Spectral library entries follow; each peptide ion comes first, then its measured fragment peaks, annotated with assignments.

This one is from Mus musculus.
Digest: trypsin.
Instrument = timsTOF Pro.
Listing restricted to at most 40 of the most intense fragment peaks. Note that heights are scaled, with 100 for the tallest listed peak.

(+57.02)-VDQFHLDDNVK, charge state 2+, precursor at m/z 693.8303
1. 272.125 | 33.5% (b2)
2. 360.219 | 39.2% (y3)
3. 458.215 | 37.3%
4. 475.152 | 29.1%
5. 490.242 | 53.3%
6. 494.245 | 45.7% (y8++)
7. 497.277 | 44.1%
8. 530.325 | 28.2%
9. 534.727 | 50.0%
10. 540.761 | 33.5%
11. 569.304 | 45.7%
12. 577.287 | 42.5%
13. 586.311 | 28.6%
14. 603.283 | 36.5%
15. 615.795 | 35.5% (y10++)
16. 616.789 | 39.5%
17. 618.356 | 27.3%
18. 621.280 | 75.1%
19. 626.816 | 55.1%
20. 633.297 | 42.4%
21. 662.810 | 66.7%
22. 670.246 | 32.2%
23. 672.849 | 50.3%
24. 685.333 | 32.1% (precursor-NH3++)
25. 703.363 | 64.9% (y6)
26. 725.295 | 46.5%
27. 728.147 | 29.8%
28. 753.424 | 42.5%
29. 840.427 | 100.0% (y7)
30. 844.437 | 28.7%
31. 889.433 | 28.9%
32. 930.598 | 29.7%
33. 963.396 | 29.4%
34. 987.481 | 58.9% (y8)
35. 1052.443 | 30.6%
36. 1079.434 | 34.6%
37. 1085.509 | 28.6%
38. 1115.556 | 37.9% (y9)
39. 1139.529 | 29.5%
40. 1141.500 | 30.8% (b9)
How sure: fairly confident, 85%